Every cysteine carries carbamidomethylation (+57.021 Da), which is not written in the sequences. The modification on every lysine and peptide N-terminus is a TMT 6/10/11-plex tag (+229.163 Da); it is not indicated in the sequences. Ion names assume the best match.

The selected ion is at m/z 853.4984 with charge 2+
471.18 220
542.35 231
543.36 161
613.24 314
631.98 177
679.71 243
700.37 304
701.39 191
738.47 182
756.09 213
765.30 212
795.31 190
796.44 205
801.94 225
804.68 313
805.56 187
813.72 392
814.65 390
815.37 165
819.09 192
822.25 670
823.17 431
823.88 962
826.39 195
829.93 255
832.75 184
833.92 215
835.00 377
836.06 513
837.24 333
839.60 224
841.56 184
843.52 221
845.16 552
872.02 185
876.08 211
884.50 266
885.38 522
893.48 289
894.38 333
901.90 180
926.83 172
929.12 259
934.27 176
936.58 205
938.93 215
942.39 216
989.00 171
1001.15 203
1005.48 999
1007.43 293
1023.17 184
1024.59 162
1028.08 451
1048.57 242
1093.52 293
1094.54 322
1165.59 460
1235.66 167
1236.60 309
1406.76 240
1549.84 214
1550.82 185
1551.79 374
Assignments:
m/z 471.18: b3+
m/z 542.35: b4+
m/z 613.24: b5+
m/z 631.98: b12++
m/z 700.37: b6+
m/z 765.30: y7+
m/z 822.25: y8+
m/z 823.17: y8+ isotope
m/z 884.50: b8+
m/z 893.48: y9+
m/z 1093.52: y11+
m/z 1235.66: y13+
Proposed peptide: AGLAASLAGPHSIVGR
Match confidence: firm
Modifications: only the fixed ones | Monoisotopic mass: 1704.9838 Da | Intensity explained: 19% | Bond coverage: 8 of 15 | Protein: Extracellular superoxide dismutase [Cu-Zn] (SOD3, P08294) | Residues: 161-176 | Observed mass: 1704.982 Da | Residues the ladder does not order: A1-L3, P10-S12, I13-R16

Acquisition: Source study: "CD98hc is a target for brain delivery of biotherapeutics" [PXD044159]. The sample was taken from Homo sapiens. Proteolysis: trypsin. These are CID spectra acquired on Orbitrap Fusion. MS2 resolution: low (0.5 m/z tolerance).